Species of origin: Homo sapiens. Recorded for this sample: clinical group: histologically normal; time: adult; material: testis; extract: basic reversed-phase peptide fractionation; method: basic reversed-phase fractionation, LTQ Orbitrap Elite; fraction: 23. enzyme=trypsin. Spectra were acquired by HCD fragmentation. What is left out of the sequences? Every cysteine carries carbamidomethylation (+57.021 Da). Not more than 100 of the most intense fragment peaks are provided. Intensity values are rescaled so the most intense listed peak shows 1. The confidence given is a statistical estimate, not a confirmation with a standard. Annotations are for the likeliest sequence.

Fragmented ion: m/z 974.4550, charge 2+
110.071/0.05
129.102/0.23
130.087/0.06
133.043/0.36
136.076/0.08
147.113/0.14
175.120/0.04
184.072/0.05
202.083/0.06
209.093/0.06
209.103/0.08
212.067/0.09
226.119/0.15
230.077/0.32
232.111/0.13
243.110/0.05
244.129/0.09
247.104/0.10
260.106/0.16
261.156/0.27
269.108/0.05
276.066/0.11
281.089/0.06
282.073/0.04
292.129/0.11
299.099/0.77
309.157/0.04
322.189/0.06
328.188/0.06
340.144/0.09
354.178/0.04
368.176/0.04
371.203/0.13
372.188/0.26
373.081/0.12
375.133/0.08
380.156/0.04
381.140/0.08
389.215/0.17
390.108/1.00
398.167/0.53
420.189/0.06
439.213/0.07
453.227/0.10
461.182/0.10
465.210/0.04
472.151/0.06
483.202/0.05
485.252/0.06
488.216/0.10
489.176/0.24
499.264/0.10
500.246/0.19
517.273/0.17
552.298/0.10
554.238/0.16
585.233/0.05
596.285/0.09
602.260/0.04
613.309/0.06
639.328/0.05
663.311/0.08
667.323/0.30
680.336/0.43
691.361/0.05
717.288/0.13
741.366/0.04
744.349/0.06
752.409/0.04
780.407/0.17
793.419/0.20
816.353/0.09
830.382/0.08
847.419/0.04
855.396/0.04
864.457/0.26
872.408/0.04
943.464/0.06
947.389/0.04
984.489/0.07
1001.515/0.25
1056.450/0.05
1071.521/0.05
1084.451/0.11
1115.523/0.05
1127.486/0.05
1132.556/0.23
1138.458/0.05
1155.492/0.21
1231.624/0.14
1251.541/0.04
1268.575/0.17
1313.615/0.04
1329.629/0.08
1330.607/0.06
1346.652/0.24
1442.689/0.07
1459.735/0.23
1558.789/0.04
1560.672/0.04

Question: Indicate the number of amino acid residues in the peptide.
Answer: Number of residues: 16.

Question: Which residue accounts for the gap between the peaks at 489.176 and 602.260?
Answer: The gap equals 113.084 and corresponds to leucine or isoleucine (L/I), which has a residue mass of 113.084.

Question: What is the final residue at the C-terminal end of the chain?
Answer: Lysine, K.

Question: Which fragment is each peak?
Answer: 390.108 -> b3; 680.336 -> y5; 133.043 -> immonium C(cam); 230.077 -> b2; 261.156 -> y2; 864.457 -> y7; 372.188 -> y3-NH3; 1001.515 -> y8; 1346.652 -> y11; 489.176 -> b4; 1132.556 -> y9; 1459.735 -> y12; 129.102 -> y1-H2O; 1155.492 -> b10; 793.419 -> y6; 500.246 -> y4-NH3; 517.273 -> y4; 1268.575 -> b11; 389.215 -> y3; 260.106 -> internal CV; 1231.624 -> y10; 147.113 -> y1; 717.288 -> b6; 371.203 -> y3-H2O; 232.111 -> internal CV-CO; 373.081 -> b3-NH3; 292.129 -> internal YQ; 1084.451 -> b9; 276.066 -> internal DC; 453.227 -> internal MHAI; 499.264 -> y4-H2O; 488.216 -> internal DCVL; 461.182 -> a4; 244.129 -> y2-NH3; 212.067 -> b2-H2O; 340.144 -> internal MHA; 816.353 -> b7; 375.133 -> internal DCV; 663.311 -> y5-NH3; 136.076 -> immonium Y; 209.103 -> internal HA; 1329.629 -> y11-NH3; 984.489 -> y8-NH3; 439.213 -> internal VMHA; 485.252 -> internal HAIY; 322.189 -> internal HAI; 202.083 -> a2; 472.151 -> b4-NH3; 328.188 -> internal VLD; 420.189 -> internal YQQ; 130.087 -> y1-NH3; 1138.458 -> b10-NH3; 1115.523 -> y9-NH3; 110.071 -> immonium H; 483.202 -> internal DVMH; 243.110 -> internal QN; 269.108 -> internal MH; 585.233 -> b5-NH3; 602.260 -> b5; 1251.541 -> b11-NH3; 368.176 -> internal VMH; 947.389 -> b8

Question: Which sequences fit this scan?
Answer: NDCVLDVMHAIYQQNK (prob. 99%)